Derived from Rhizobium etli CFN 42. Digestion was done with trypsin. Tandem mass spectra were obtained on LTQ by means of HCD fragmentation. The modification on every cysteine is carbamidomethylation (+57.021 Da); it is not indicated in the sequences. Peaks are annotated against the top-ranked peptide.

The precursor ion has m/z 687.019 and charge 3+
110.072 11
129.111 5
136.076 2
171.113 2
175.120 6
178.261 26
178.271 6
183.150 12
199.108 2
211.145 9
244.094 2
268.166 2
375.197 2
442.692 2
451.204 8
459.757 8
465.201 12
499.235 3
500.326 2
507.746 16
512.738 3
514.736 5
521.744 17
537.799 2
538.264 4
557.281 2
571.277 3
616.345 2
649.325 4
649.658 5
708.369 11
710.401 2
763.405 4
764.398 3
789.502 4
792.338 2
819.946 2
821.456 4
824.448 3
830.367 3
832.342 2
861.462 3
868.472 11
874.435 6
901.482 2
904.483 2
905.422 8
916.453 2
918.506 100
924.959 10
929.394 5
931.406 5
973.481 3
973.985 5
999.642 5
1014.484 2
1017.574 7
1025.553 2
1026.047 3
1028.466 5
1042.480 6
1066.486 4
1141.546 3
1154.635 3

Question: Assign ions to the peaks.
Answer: immonium H (110.072), immonium Y (136.076), internal LG (171.113), y1 (175.120), a2 (183.150), internal PT (199.108), b2 (211.145), internal PLG (268.166), y3 (375.197), y8^2 (459.757), b9-H2O^2 (512.738), b9^2 (521.744), y4 (538.264), b10^2 (571.277), y17^3 (649.325), y17^3 M+1 (649.658), y6 (708.369), y13^2 (764.398), y7 (821.456), y15^2 (874.435), y8-NH3 (901.482), b8 (905.422), y16-NH3^2 (916.453), y8 (918.506), y16^2 (924.959), y17^2 (973.481), y17^2 M+1 (973.985), a9 (1014.484), y9 (1017.574), b9 (1042.480), b10 (1141.546), y10 (1154.635)

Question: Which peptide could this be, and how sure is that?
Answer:
1. LPTGYMQNHVPLGLYAER 99%